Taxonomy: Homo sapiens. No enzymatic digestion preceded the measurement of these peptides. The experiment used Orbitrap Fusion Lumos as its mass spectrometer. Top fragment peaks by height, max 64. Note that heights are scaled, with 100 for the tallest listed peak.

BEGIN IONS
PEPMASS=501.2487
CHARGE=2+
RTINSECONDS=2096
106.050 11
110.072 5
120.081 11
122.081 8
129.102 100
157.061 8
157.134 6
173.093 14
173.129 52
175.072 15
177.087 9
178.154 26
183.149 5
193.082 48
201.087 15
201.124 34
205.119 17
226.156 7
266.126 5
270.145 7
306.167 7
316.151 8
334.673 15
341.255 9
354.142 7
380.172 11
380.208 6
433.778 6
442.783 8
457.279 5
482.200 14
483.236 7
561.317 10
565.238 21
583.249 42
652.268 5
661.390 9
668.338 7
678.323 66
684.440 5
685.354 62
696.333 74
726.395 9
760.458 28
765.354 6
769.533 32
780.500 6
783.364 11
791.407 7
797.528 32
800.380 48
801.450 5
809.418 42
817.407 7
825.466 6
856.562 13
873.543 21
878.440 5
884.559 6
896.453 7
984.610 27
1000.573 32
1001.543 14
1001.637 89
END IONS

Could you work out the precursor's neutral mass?
1000.483 Da; that is (m/z − 1.00728) times 2.

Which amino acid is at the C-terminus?
S (serine).

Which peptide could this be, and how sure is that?
SEHQTILSS
Confidence: 99%

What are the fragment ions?
696.333 b6 | 678.323 b6-H2O | 193.082 y2 | 583.249 b5 | 809.418 b7 | 565.238 b5-H2O | 175.072 y2-H2O | 482.200 b4 | 106.050 y1 | 354.142 b3 | 668.338 a6 | 791.407 b7-H2O | 896.453 b8 | 306.167 y3 | 110.072 Imm-H | 878.440 b8-H2O